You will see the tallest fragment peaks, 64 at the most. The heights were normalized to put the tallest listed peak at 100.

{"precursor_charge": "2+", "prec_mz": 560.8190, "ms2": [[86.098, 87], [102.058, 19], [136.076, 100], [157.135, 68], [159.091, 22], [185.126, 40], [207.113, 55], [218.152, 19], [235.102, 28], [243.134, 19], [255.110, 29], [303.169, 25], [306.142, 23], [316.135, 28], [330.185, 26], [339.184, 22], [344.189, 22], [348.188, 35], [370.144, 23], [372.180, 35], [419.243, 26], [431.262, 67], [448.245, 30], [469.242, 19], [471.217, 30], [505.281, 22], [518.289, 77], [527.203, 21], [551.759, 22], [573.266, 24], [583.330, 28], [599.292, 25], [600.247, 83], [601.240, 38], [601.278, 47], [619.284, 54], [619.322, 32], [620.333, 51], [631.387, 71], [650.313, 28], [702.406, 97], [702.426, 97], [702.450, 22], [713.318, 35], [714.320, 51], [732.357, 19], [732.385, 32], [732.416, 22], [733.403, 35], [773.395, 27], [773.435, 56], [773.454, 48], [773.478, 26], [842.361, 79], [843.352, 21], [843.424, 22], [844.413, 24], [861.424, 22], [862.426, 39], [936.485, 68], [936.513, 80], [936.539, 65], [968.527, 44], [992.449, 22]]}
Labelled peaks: 86.10 = imm(L/I); 136.08 = imm(Y); 157.14 = a2; 185.13 = b2; 306.14 = YAA internal; 330.19 = b3-H2O; 348.19 = b3; 431.26 = y4; 518.29 = y5; 631.39 = y6; 702.41 = y7; 773.45 = y8; 843.42 = b9-H2O; 844.41 = b9-NH3; 936.51 = y9
Peptide candidates:
- AIYAALSGNLK, probability 0.99
Calculated monoisotopic mass: 1119.6288 Da
Bonds covered: 6 of 10
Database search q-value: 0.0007
Protein match: Nuclear pore complex protein Nup107 (NUP107, P57740)
Protein positions: 426-436
Precursor neutral mass: 1119.623 Da

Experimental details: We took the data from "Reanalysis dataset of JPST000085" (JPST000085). Origin (species): Homo sapiens. Experimental condition: strain: 585A1 induced pluripotent stem cell line; material: cells. Digestion: trypsin. These spectra were measured on TripleTOF 5600.